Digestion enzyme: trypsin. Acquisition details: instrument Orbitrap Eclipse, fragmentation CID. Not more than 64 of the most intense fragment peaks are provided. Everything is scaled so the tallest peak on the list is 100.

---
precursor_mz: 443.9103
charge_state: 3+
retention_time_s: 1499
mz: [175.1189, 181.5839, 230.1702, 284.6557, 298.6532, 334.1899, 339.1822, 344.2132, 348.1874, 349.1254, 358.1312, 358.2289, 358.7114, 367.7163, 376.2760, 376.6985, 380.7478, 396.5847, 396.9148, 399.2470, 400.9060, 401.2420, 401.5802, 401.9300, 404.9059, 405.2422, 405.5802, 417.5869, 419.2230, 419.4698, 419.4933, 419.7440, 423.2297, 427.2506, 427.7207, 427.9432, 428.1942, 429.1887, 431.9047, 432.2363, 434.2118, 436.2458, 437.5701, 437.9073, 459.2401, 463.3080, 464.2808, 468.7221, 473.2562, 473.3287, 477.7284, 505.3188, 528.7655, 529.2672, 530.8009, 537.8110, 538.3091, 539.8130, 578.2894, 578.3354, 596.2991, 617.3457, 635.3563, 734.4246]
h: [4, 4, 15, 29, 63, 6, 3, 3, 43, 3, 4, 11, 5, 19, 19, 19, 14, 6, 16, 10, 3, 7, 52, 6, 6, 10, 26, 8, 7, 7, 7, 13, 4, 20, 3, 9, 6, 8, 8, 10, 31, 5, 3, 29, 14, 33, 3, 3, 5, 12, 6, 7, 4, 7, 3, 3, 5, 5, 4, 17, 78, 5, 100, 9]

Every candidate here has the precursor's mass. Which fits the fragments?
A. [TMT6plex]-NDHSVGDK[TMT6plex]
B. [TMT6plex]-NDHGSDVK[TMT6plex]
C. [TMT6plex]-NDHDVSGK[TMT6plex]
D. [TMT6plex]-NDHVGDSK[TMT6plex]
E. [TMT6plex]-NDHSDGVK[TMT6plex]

Answer: D

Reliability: 0.99
What each peak is: tag ion = 230.1702, b3++ = 298.6532, b4-H2O++ = 339.1822, b1 = 344.2132, b4++ = 348.1874, y5-H2O++ = 358.7114, y5++ = 367.7163, y1 = 376.2760, b5++ = 376.6985, b6++ = 434.2118, y6++ = 436.2458, precursor-H2O+++ = 437.9073, b2 = 459.2401, y2 = 463.3080, b7-H2O++ = 468.7221, b7++ = 477.7284, b3-H2O = 578.2894, y3 = 578.3354, b3 = 596.2991, y4-H2O = 617.3457, y4 = 635.3563, y5 = 734.4246